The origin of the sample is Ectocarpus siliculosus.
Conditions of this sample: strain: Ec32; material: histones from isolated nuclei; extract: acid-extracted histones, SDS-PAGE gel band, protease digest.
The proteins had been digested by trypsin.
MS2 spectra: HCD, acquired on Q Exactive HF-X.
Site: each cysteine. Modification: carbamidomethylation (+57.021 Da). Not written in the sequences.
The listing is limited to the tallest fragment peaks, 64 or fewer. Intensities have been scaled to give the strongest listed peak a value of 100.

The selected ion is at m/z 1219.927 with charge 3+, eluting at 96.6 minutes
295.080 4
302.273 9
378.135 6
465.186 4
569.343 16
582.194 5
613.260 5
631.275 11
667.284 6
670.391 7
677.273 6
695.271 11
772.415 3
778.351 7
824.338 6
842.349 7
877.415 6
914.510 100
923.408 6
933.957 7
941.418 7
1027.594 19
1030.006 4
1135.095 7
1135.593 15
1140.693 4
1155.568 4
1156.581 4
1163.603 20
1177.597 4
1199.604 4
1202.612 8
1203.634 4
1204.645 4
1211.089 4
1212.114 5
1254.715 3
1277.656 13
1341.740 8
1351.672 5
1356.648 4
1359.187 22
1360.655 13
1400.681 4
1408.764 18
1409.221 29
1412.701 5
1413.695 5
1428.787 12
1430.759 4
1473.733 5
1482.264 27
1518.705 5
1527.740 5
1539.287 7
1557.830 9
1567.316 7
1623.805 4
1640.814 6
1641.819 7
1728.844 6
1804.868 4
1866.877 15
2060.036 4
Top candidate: TEM(ox)M(ox)GLFVYDLGPIDEEKESSNLLPFTPSPLR - confident, 99%
Molecular formula: C163H253N37O54S2 | Theoretical neutral mass: 3656.7630 Da | Share of listed intensity explained: 66% | Bond coverage: 19 of 31 | From protein: Myosin I, high molecular weight-Acanthamoeba sp (Esi_0290_0026, D7FVH2) | Residues: 1421-1452 | Order not shown by the fragments: T1-M3, D10-L11, P13-I14, D15-K18, P25-F26, P28-R32
Fragment matches:
295.080 4 M(ox)M(ox) internal
302.273 9 none
378.135 6 b(3)
465.186 4 M(ox)M(ox)GL internal
569.343 16 y(5)
582.194 5 b(5)
613.260 5 none
631.275 11 b(6)-CH4SO
667.284 6 a(6)
670.391 7 y(6)
677.273 6 b(6)-H2O
695.271 11 b(6)
772.415 3 none
778.351 7 b(7)-CH4SO
824.338 6 b(7)-H2O
842.349 7 b(7)
877.415 6 b(8)-CH4SO
914.510 100 y(8)
923.408 6 b(8)-H2O
933.957 7 none
941.418 7 b(8)
1027.594 19 y(9)
1030.006 4 y(18)^2
1135.095 7 y(20)^2
1135.593 15 y(20)^2+i
1140.693 4 y(10)
1155.568 4 none
1156.581 4 none
1163.603 20 y(21)^2
1177.597 4 none
1199.604 4 none
1202.612 8 none
1203.634 4 none
1204.645 4 none
1211.089 4 none
1212.114 5 none
1254.715 3 y(11)
1277.656 13 y(23)^2
1341.740 8 y(12)
1351.672 5 none
1356.648 4 none
1359.187 22 y(24)^2
1360.655 13 none
1400.681 4 none
1408.764 18 none
1409.221 29 none
1412.701 5 none
1413.695 5 none
1428.787 12 y(13)
1430.759 4 none
1473.733 5 y(26)-NH3^2
1482.264 27 y(26)^2
1518.705 5 none
1527.740 5 none
1539.287 7 none
1557.830 9 y(14)
1567.316 7 y(28)^2
1623.805 4 none
1640.814 6 y(29)^2
1641.819 7 none
1728.844 6 none
1804.868 4 none
1866.877 15 none
2060.036 4 none